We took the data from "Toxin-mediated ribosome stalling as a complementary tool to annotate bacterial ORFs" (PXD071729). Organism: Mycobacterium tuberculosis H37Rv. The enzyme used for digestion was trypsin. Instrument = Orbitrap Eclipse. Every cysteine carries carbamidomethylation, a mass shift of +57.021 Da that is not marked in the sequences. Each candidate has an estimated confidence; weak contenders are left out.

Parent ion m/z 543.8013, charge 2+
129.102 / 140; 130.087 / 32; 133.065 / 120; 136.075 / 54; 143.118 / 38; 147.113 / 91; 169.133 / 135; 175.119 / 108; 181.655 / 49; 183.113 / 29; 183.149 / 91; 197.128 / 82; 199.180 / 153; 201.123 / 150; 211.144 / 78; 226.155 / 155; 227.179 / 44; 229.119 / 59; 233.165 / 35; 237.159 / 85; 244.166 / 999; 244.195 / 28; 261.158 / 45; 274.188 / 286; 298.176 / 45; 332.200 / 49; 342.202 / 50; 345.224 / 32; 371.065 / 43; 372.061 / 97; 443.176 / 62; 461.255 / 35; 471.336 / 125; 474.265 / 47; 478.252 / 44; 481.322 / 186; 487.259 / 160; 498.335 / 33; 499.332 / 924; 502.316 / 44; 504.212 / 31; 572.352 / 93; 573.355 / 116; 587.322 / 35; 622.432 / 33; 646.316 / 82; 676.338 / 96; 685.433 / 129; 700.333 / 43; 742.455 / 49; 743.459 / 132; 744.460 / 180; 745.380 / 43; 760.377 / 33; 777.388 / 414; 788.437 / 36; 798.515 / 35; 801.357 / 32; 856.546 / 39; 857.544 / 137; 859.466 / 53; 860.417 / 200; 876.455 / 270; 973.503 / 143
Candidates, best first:
1. LPVTTWDVR - 99%
Mods: none | Mass error: +1.0 ppm | Share of listed intensity explained: 24% | Cleavages seen: 6 of 8 | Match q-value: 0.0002 | Taxon: Mycobacterium tuberculosis
Explained peaks: 175.119 y1, 183.149 a2, 211.144 b2, 274.188 y2, 298.176 int. PVT, 478.252 y8-H2O^2+, 487.259 y8^2+, 676.338 y5, 700.333 int. PVTTWD, 777.388 y6, 876.455 y7, 973.503 y8
Another precursor seems to contribute: EVIGIAAGVVR (2+), giving 229.119 b2, 342.202 b3, 572.352 y6, 685.433 y7, 742.455 y8